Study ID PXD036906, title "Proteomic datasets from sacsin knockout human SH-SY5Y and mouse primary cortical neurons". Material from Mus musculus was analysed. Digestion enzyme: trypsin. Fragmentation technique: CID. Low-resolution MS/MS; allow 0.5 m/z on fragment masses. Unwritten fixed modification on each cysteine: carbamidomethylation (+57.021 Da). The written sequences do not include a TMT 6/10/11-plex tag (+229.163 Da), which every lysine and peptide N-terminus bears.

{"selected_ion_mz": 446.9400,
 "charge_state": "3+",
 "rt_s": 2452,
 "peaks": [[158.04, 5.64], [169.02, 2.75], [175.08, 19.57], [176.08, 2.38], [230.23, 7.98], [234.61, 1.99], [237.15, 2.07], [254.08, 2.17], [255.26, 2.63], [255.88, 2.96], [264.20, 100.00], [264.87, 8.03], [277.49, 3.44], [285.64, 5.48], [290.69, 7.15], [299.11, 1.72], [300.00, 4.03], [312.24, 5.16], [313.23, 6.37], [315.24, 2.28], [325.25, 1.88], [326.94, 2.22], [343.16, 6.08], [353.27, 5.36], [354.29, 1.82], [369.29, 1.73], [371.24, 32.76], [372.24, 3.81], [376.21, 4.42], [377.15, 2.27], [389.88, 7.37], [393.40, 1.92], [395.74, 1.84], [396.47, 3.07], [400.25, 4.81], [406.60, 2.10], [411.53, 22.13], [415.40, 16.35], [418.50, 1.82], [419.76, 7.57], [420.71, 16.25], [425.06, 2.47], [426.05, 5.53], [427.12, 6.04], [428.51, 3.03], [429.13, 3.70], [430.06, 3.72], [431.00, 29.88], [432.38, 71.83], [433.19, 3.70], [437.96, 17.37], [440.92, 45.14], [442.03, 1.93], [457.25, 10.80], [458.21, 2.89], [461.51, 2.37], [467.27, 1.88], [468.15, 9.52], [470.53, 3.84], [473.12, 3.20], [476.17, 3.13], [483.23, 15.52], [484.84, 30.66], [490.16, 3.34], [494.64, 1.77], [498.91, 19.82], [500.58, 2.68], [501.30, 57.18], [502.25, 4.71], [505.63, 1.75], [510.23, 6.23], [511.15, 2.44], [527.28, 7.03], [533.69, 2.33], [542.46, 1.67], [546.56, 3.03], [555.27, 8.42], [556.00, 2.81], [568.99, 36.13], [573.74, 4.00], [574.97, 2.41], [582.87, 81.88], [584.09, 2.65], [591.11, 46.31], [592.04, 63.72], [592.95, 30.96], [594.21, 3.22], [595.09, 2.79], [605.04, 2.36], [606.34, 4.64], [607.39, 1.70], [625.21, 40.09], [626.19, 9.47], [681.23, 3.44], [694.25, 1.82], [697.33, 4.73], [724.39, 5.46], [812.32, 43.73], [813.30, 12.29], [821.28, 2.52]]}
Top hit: LGTPVDRPVR (secure)
Calculated mass: 1337.7982 Da
Mass error: -0.0 ppm
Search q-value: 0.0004
Protein match: Choline-phosphate cytidylyltransferase B (Pcyt1b, Q811Q9)
Location: 69-78
Observed mass: 1337.798 Da
Ions assigned: 175.08 y1 | 371.24 y3 | 527.28 y4 | 264.20 y4++ | 498.91 y9++ | 343.16 b1 | 400.25 b2 | 501.30 b3 | 697.33 b5 | 812.32 b6 | 484.84 b7++ | 582.87 b9++ | 483.23 b3-H2O | 315.24 a1 | 440.92 p-H2O+++ | 502.25 b3 isotope | 813.30 b6 isotope